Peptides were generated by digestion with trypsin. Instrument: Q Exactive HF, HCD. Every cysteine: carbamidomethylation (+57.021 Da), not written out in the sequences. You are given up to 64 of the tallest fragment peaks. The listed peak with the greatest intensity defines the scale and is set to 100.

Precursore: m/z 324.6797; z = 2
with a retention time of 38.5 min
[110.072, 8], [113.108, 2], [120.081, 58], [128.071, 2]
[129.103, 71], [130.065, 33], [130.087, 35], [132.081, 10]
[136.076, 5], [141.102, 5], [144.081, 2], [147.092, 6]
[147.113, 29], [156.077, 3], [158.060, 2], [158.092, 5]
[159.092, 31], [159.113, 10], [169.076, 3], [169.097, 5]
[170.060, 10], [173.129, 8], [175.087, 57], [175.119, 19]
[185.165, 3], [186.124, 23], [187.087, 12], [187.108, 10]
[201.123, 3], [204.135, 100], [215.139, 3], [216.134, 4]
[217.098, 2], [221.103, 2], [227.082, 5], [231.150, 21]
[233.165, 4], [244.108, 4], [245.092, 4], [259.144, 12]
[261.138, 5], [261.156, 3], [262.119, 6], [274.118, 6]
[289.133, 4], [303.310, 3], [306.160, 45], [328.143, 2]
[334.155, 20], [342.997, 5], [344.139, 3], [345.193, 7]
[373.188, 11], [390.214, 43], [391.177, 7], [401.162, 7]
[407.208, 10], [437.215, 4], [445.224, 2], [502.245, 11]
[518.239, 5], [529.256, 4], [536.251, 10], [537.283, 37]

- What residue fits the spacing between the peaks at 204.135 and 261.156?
  Subtraction gives 57.021, which matches the residue mass of glycine (G) (57.021).

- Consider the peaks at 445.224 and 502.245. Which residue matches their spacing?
  The gap equals 57.021 and corresponds to glycine (G), which has a residue mass of 57.021.

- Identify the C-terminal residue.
  K, that is, lysine.

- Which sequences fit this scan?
  KGMAGGK
Conf.: 85%

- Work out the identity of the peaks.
  147.113 y1, 204.135 y2, 261.156 y3, 186.124 b2, 445.224 b5, 502.245 b6, 129.103 y1-H2O, 130.087 y1-NH3, 187.108 y2-NH3, 169.097 b2-NH3

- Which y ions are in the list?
  y1, y2 and y3.

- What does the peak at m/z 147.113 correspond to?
  The peak at m/z 147.113 is y1: the last residue (K), charge 1+.